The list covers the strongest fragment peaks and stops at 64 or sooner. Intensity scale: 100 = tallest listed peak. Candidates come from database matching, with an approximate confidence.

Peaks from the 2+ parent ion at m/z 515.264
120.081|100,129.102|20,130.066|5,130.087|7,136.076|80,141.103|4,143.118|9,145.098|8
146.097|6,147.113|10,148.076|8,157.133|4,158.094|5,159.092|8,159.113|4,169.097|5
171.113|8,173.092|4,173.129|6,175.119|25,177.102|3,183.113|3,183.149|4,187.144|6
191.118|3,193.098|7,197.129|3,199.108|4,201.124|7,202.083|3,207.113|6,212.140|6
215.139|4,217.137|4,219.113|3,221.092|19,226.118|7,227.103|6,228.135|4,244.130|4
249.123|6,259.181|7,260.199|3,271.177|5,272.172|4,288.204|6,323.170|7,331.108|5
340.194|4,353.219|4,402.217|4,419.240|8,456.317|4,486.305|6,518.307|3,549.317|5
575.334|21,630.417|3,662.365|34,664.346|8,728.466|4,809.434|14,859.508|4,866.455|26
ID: YGFSGVMLR 0.99
Modifications: none
Molecular formula: C47H72N12O12S
Intensity explained: 60%
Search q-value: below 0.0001
Protein match: NADH dehydrogenase [ubiquinone] iron-sulfur protein 2, mitochondrial (Ndufs2, Q91WD5)
Location: 286-294
Taxon: Mus musculus
Order not shown by the fragments: none
Fragment ions:
- y1, 175.119
- y2, 288.204
- y3, 419.240
- y4, 518.307
- y5, 575.334
- y6, 662.365
- y7, 809.434
- y8, 866.455
- b2, 221.092
- y1-NH3, 158.094
- y2-NH3, 271.177
- y3-NH3, 402.217
- y6-NH3(2+), 323.170
- a2, 193.098
- internal-SGV-H2O, 226.118
- internal-SGV, 244.130
- Imm-F, 120.081
- Imm-Y, 136.076

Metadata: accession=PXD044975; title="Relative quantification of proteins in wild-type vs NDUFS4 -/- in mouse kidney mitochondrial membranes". Biological source: Mus musculus. Protease for the digest: trypsin. Instrument: Q Exactive HF, HCD.